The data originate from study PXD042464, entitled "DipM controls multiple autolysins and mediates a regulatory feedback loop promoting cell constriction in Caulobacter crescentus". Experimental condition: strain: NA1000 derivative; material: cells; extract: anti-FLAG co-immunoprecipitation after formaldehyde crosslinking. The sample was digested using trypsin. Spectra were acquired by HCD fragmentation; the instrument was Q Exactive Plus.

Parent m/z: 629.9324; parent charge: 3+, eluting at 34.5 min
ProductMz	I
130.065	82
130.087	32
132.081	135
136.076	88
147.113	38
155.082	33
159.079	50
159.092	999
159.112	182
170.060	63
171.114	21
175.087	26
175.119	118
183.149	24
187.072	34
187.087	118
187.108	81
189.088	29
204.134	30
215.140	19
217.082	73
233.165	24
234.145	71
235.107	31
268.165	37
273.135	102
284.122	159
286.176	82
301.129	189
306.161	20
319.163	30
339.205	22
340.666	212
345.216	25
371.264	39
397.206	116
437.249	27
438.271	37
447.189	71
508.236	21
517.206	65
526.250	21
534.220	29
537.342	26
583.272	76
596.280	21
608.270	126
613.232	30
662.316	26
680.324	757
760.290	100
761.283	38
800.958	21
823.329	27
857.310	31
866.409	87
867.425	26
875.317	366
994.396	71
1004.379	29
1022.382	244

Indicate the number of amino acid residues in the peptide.
16 amino acid residues.

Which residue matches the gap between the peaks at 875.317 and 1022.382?
Delta = 147.065; match: phenylalanine (F) (residue mass 147.068).

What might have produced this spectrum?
{"HYTDGGEDFWPGEYSK": "99%"}

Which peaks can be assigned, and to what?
{"y1": 147.113, "y2": 234.145, "y3": 397.206, "y4": 526.250, "y5": 583.272, "y6": 680.324, "y6++": 340.666, "y7": 866.409, "b2": 301.129, "b4": 517.206, "b7": 760.290, "b8": 875.317, "b9": 1022.382, "y1-NH3": 130.087, "y4-H2O": 508.236, "y6-H2O": 662.316, "b6-H2O": 613.232, "b8-H2O": 857.310, "b9-H2O": 1004.379, "a2": 273.135, "a9": 994.396, "internal PG": 155.082, "internal GE": 187.072, "internal TD-CO": 189.088, "internal TD": 217.082, "internal PGE": 284.122, "internal PGEY": 447.189, "internal PGEYS": 534.220, "immonium Y": 136.076, "immonium W": 159.092}

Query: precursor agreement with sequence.
The error is +0.3 ppm, given a calculated m/z of 629.9322.

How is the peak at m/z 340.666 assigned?
Peak at m/z 340.666, assigned y6++: the last 6 residues (PGEYSK), charge 2+.

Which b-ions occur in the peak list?
b2, b4, b7, b8 and b9.

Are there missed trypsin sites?
It has none.